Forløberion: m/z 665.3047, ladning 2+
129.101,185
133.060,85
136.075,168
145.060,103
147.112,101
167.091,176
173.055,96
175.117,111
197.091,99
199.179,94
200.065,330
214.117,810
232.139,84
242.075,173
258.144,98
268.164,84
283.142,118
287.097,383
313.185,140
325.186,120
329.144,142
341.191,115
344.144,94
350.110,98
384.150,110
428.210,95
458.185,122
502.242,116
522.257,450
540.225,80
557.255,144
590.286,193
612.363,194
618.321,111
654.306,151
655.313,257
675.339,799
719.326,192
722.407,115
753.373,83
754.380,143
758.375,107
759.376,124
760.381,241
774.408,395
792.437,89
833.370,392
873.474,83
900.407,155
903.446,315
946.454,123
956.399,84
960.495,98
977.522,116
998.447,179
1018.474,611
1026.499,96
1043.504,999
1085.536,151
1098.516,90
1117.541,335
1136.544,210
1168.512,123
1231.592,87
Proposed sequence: (+57.02)-DNPLNEGTDAAR
Conf.: 85%
Also possible: D(+57.02)NPLNEGTDAAR (confidence 5%)
Localization is not certain.
Formula: C52H84N18O23; Calculated monoisotopic mass: 1328.5957 Da; Mass error: -0.6 ppm; Taxon: Homo sapiens; Residues the ladder does not order: G7-A11
Peak identities (top candidate):
  145.060 a1+
  173.055 b1+
  175.117 y1+
  287.097 b2+
  325.186 internal-NPL
  384.150 b3+
  522.257 y10++
  590.286 y6+
  719.326 y7+
  833.370 y8+
  946.454 y9+
  1043.504 y10+

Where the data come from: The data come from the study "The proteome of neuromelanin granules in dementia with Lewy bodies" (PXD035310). The sample was sourced from Homo sapiens. Exploratory study of the proteome of neuromelanin granules and the surrounding substantia nigra tissue, isolated by laser microdissection from post-mortem brains of dementia with Lewy bodies cases and healthy controls. Global label-free data-dependent proteomics was validated by targeted parallel reaction monitoring. Protease for the digest: trypsin. Fragmentation by HCD; spectra measured on Orbitrap Fusion Lumos.